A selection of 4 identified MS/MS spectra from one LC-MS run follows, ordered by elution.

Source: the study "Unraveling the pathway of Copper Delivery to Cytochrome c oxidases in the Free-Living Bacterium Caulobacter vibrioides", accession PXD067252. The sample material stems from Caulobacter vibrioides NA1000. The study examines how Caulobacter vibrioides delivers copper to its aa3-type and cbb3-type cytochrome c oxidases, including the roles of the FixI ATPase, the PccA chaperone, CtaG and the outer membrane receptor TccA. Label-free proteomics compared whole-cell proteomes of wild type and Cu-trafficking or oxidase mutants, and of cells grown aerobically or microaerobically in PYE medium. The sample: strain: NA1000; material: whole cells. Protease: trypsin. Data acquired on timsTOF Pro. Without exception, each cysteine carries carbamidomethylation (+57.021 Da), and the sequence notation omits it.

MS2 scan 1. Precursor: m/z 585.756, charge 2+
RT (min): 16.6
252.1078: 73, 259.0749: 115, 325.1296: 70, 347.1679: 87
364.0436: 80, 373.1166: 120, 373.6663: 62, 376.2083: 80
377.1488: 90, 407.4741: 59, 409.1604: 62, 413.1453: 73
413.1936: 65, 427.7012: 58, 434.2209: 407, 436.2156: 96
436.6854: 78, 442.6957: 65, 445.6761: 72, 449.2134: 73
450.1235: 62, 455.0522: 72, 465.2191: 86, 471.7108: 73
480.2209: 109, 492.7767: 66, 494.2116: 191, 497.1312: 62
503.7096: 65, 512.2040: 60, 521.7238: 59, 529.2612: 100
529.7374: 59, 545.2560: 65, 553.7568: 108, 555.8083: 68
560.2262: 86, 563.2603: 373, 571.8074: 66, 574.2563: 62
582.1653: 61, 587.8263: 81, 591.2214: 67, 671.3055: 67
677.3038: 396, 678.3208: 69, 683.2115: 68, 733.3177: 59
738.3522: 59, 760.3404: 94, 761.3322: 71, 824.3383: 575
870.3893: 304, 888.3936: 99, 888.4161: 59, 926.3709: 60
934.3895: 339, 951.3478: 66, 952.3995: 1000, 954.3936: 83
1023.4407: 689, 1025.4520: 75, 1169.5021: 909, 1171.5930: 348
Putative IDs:
* FAQM(ox)NECVR - 0.99
Peak annotations:
252.1078: 73 [unknown], 259.0749: 115 [unknown], 325.1296: 70 [unknown], 347.1679: 87 [b3+]
364.0436: 80 [unknown], 373.1166: 120 [unknown], 373.6663: 62 [unknown], 376.2083: 80 [unknown]
377.1488: 90 [unknown], 407.4741: 59 [unknown], 409.1604: 62 [unknown], 413.1453: 73 [unknown]
413.1936: 65 [unknown], 427.7012: 58 [unknown], 434.2209: 407 [y3+], 436.2156: 96 [unknown]
436.6854: 78 [unknown], 442.6957: 65 [unknown], 445.6761: 72 [unknown], 449.2134: 73 [unknown]
450.1235: 62 [unknown], 455.0522: 72 [unknown], 465.2191: 86 [unknown], 471.7108: 73 [unknown]
480.2209: 109 [unknown], 492.7767: 66 [unknown], 494.2116: 191 [b4+], 497.1312: 62 [unknown]
503.7096: 65 [y8-NH3++], 512.2040: 60 [unknown], 521.7238: 59 [unknown], 529.2612: 100 [unknown]
529.7374: 59 [unknown], 545.2560: 65 [y4-H2O+], 553.7568: 108 [p-CH4SO++], 555.8083: 68 [unknown]
560.2262: 86 [unknown], 563.2603: 373 [y4+], 571.8074: 66 [unknown], 574.2563: 62 [unknown]
582.1653: 61 [unknown], 587.8263: 81 [unknown], 591.2214: 67 [b5-NH3+], 671.3055: 67 [unknown]
677.3038: 396 [y5+], 678.3208: 69 [unknown], 683.2115: 68 [unknown], 733.3177: 59 [unknown]
738.3522: 59 [unknown], 760.3404: 94 [y6-CH4SO+], 761.3322: 71 [unknown], 824.3383: 575 [y6+]
870.3893: 304 [unknown], 888.3936: 99 [unknown], 888.4161: 59 [unknown], 926.3709: 60 [unknown]
934.3895: 339 [y7-H2O+], 951.3478: 66 [unknown], 952.3995: 1000 [y7+], 954.3936: 83 [unknown]
1023.4407: 689 [y8+], 1025.4520: 75 [unknown], 1169.5021: 909 [unknown], 1171.5930: 348 [unknown]

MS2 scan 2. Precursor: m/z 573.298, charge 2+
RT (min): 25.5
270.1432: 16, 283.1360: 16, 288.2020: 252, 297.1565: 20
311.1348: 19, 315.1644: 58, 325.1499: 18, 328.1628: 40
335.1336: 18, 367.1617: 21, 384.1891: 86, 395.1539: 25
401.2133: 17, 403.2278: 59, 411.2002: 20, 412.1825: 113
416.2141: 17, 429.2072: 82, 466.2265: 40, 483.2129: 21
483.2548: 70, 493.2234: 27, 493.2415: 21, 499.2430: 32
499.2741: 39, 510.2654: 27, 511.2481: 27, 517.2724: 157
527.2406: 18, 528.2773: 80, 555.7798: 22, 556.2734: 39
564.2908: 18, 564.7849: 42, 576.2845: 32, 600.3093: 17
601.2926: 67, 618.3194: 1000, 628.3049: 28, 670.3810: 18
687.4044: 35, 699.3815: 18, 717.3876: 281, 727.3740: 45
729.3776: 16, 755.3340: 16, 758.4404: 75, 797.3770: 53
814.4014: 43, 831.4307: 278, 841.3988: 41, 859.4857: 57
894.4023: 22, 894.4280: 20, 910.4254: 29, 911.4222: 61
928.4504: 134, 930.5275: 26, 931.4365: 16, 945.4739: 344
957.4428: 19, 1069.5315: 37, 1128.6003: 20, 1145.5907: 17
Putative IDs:
* SLNNVTNDIR - 0.99
Peak annotations:
270.1432: 16 [unknown], 283.1360: 16 [unknown], 288.2020: 252 [y2+], 297.1565: 20 [b3-H2O+]
311.1348: 19 [unknown], 315.1644: 58 [b3+], 325.1499: 18 [unknown], 328.1628: 40 [int. NNV]
335.1336: 18 [unknown], 367.1617: 21 [unknown], 384.1891: 86 [unknown], 395.1539: 25 [unknown]
401.2133: 17 [a4+], 403.2278: 59 [y3+], 411.2002: 20 [b4-H2O+], 412.1825: 113 [b4-NH3+]
416.2141: 17 [y7++], 429.2072: 82 [b4+], 466.2265: 40 [unknown], 483.2129: 21 [unknown]
483.2548: 70 [unknown], 493.2234: 27 [unknown], 493.2415: 21 [unknown], 499.2430: 32 [unknown]
499.2741: 39 [unknown], 510.2654: 27 [b5-H2O+], 511.2481: 27 [b5-NH3+], 517.2724: 157 [y4+]
527.2406: 18 [unknown], 528.2773: 80 [b5+], 555.7798: 22 [unknown], 556.2734: 39 [unknown]
564.2908: 18 [p-H2O++], 564.7849: 42 [p-NH3++], 576.2845: 32 [unknown], 600.3093: 17 [y5-H2O+]
601.2926: 67 [y5-NH3+], 618.3194: 1000 [y5+], 628.3049: 28 [unknown], 670.3810: 18 [unknown]
687.4044: 35 [unknown], 699.3815: 18 [y6-H2O+], 717.3876: 281 [y6+], 727.3740: 45 [unknown]
729.3776: 16 [unknown], 755.3340: 16 [unknown], 758.4404: 75 [unknown], 797.3770: 53 [unknown]
814.4014: 43 [y7-NH3+], 831.4307: 278 [y7+], 841.3988: 41 [unknown], 859.4857: 57 [unknown]
894.4023: 22 [unknown], 894.4280: 20 [unknown], 910.4254: 29 [unknown], 911.4222: 61 [unknown]
928.4504: 134 [y8-NH3+], 930.5275: 26 [unknown], 931.4365: 16 [unknown], 945.4739: 344 [y8+]
957.4428: 19 [unknown], 1069.5315: 37 [unknown], 1128.6003: 20 [unknown], 1145.5907: 17 [p+]

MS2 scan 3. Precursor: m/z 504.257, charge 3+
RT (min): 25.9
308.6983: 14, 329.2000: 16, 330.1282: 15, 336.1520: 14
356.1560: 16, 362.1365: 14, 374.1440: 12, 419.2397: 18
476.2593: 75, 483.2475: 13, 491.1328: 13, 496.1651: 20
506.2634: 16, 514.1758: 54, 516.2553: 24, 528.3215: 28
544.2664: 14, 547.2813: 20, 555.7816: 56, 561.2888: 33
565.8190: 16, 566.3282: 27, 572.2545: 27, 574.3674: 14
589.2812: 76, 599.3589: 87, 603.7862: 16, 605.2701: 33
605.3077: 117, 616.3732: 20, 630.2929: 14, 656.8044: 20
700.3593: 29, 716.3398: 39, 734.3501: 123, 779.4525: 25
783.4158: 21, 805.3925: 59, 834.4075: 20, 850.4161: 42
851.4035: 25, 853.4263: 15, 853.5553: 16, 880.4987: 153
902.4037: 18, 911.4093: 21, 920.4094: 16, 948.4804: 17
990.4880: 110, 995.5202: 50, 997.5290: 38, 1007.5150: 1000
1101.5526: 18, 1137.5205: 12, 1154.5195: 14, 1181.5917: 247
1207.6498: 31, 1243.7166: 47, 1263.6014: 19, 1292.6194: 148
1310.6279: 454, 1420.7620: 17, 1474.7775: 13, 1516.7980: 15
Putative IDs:
* SLEADDTYATLRR - 0.99
Peak annotations:
308.6983: 14 [y5++], 329.2000: 16 [unknown], 330.1282: 15 [unknown], 336.1520: 14 [unknown]
356.1560: 16 [unknown], 362.1365: 14 [unknown], 374.1440: 12 [unknown], 419.2397: 18 [unknown]
476.2593: 75 [unknown], 483.2475: 13 [unknown], 491.1328: 13 [unknown], 496.1651: 20 [unknown]
506.2634: 16 [unknown], 514.1758: 54 [unknown], 516.2553: 24 [unknown], 528.3215: 28 [y4-NH3+]
544.2664: 14 [unknown], 547.2813: 20 [unknown], 555.7816: 56 [y9++], 561.2888: 33 [unknown]
565.8190: 16 [unknown], 566.3282: 27 [unknown], 572.2545: 27 [unknown], 574.3674: 14 [unknown]
589.2812: 76 [unknown], 599.3589: 87 [y5-NH3+], 603.7862: 16 [unknown], 605.2701: 33 [unknown]
605.3077: 117 [unknown], 616.3732: 20 [unknown], 630.2929: 14 [unknown], 656.8044: 20 [unknown]
700.3593: 29 [unknown], 716.3398: 39 [unknown], 734.3501: 123 [unknown], 779.4525: 25 [y6+]
783.4158: 21 [unknown], 805.3925: 59 [unknown], 834.4075: 20 [unknown], 850.4161: 42 [unknown]
851.4035: 25 [unknown], 853.4263: 15 [unknown], 853.5553: 16 [unknown], 880.4987: 153 [y7+]
902.4037: 18 [unknown], 911.4093: 21 [unknown], 920.4094: 16 [unknown], 948.4804: 17 [unknown]
990.4880: 110 [unknown], 995.5202: 50 [y8+], 997.5290: 38 [unknown], 1007.5150: 1000 [unknown]
1101.5526: 18 [unknown], 1137.5205: 12 [unknown], 1154.5195: 14 [unknown], 1181.5917: 247 [y10+]
1207.6498: 31 [unknown], 1243.7166: 47 [unknown], 1263.6014: 19 [unknown], 1292.6194: 148 [y11-H2O+]
1310.6279: 454 [y11+], 1420.7620: 17 [unknown], 1474.7775: 13 [unknown], 1516.7980: 15 [unknown]

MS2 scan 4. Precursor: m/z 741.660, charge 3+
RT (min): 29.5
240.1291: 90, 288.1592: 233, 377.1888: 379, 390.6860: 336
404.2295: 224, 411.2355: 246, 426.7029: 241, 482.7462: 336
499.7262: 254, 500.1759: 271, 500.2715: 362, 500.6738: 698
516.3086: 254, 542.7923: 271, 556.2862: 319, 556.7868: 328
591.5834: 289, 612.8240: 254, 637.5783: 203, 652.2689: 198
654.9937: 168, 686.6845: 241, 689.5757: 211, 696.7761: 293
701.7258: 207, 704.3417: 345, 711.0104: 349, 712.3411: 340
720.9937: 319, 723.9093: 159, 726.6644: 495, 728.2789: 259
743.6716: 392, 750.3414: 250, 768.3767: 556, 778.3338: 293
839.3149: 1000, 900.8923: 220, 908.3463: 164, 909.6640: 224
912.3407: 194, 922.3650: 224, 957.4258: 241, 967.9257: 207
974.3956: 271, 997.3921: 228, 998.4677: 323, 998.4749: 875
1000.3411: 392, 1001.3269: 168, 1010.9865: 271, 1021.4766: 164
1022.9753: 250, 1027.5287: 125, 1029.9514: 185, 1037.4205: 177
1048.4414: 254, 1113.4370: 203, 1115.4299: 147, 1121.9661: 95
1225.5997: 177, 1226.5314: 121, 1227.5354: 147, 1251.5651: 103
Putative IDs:
* KEADGHAAAFLICDCCGATR - 0.90
Peak annotations:
240.1291: 90 [unknown], 288.1592: 233 [unknown], 377.1888: 379 [unknown], 390.6860: 336 [b8++]
404.2295: 224 [y4+], 411.2355: 246 [unknown], 426.7029: 241 [unknown], 482.7462: 336 [unknown]
499.7262: 254 [unknown], 500.1759: 271 [y8++], 500.2715: 362 [unknown], 500.6738: 698 [unknown]
516.3086: 254 [unknown], 542.7923: 271 [unknown], 556.2862: 319 [b11++], 556.7868: 328 [b11++ isotope]
591.5834: 289 [unknown], 612.8240: 254 [b12++], 637.5783: 203 [unknown], 652.2689: 198 [unknown]
654.9937: 168 [unknown], 686.6845: 241 [unknown], 689.5757: 211 [unknown], 696.7761: 293 [unknown]
701.7258: 207 [unknown], 704.3417: 345 [unknown], 711.0104: 349 [unknown], 712.3411: 340 [unknown]
720.9937: 319 [unknown], 723.9093: 159 [unknown], 726.6644: 495 [unknown], 728.2789: 259 [unknown]
743.6716: 392 [unknown], 750.3414: 250 [b14++], 768.3767: 556 [unknown], 778.3338: 293 [unknown]
839.3149: 1000 [y7+], 900.8923: 220 [unknown], 908.3463: 164 [unknown], 909.6640: 224 [unknown]
912.3407: 194 [unknown], 922.3650: 224 [unknown], 957.4258: 241 [unknown], 967.9257: 207 [unknown]
974.3956: 271 [b18++], 997.3921: 228 [unknown], 998.4677: 323 [b10+], 998.4749: 875 [unknown]
1000.3411: 392 [unknown], 1001.3269: 168 [unknown], 1010.9865: 271 [unknown], 1021.4766: 164 [unknown]
1022.9753: 250 [unknown], 1027.5287: 125 [unknown], 1029.9514: 185 [unknown], 1037.4205: 177 [unknown]
1048.4414: 254 [unknown], 1113.4370: 203 [unknown], 1115.4299: 147 [unknown], 1121.9661: 95 [unknown]
1225.5997: 177 [unknown], 1226.5314: 121 [unknown], 1227.5354: 147 [unknown], 1251.5651: 103 [unknown]